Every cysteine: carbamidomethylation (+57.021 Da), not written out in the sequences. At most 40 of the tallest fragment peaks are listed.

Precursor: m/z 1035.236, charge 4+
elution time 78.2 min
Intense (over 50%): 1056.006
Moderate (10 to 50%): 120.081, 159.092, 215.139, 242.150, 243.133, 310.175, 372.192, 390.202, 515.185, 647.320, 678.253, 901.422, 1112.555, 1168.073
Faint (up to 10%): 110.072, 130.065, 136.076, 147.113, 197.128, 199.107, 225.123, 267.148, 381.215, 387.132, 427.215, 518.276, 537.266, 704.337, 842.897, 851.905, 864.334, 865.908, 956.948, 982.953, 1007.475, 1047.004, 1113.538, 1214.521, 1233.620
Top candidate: ELFFPECQYWGSELQLPTLDFEDVLRYDEHAYK
Estimated probability: 90%
Other candidates: none in contention
Elemental formula: C192H269N43O58S; Calculated mass: 4136.9142 Da; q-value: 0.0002; Protein: Gamma-butyrobetaine dioxygenase (BBOX1, O75936); Order taken from the database: E1-L2, P5-Y9, W10-Q15, L19-D20, F21-D28
What each peak is: 1056.006 (y17^2); 120.081 (immonium F); 243.133 (b2); 390.202 (b3); 159.092 (immonium W); 215.139 (a2); 1112.555 (y18^2); 647.320 (y5); 372.192 (b3-18); 1168.073 (y19-17^2); 242.150 (internal-LQ); 678.253 (internal-PECQY); 310.175 (y2); 842.897 (y13^2); 110.072 (immonium H); 381.215 (y3); 1007.475 (y16^2); 136.076 (immonium Y); 427.215 (internal-PTLD); 1047.004 (y17-18^2); 956.948 (y15^2); 518.276 (y4); 537.266 (b4); 1214.521 (b9); 199.107 (internal-PT); 387.132 (internal-PEC); 864.334 (internal-PECQYW); 225.123 (b2-18); 704.337 (y17^3); 147.113 (y1)

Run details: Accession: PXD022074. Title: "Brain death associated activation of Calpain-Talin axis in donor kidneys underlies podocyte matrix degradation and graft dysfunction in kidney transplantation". Sample origin: Homo sapiens. Sample details: run type: fraction series; material: kidney cortex biopsy, pooled; fraction: gel slice 15. Protein digestion was performed with trypsin. The peptides were measured on Q Exactive HF.